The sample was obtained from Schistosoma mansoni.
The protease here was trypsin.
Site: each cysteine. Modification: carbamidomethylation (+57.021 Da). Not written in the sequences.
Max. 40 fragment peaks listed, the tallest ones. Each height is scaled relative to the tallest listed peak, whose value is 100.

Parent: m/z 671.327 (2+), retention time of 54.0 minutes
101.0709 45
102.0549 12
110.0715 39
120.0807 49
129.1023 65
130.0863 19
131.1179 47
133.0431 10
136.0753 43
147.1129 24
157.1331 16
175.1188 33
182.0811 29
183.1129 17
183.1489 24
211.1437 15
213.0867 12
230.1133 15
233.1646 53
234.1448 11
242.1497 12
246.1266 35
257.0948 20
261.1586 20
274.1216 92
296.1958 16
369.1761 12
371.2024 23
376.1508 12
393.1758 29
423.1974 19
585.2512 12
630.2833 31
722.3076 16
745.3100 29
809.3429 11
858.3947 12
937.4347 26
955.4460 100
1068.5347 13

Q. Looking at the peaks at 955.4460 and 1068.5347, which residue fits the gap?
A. The separation is 113.0887, consistent with leucine or isoleucine (L/I) at residue mass 113.0841.

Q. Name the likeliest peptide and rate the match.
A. ICLPIDGSDHSK (confidence 99%)

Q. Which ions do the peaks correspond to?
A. Imm-H = 110.0715 | y1-H2O = 129.1023 | y1-NH3 = 130.0863 | Imm-C(cam) = 133.0431 | y1 = 147.1129 | int LP-CO = 183.1489 | int LP = 211.1437 | y2 = 234.1448 | a2 = 246.1266 | b2 = 274.1216 | y3 = 371.2024 | int PIDGSD = 585.2512 | y6 = 630.2833 | y7 = 745.3100 | y8 = 858.3947 | y9-H2O = 937.4347 | y9 = 955.4460 | y10 = 1068.5347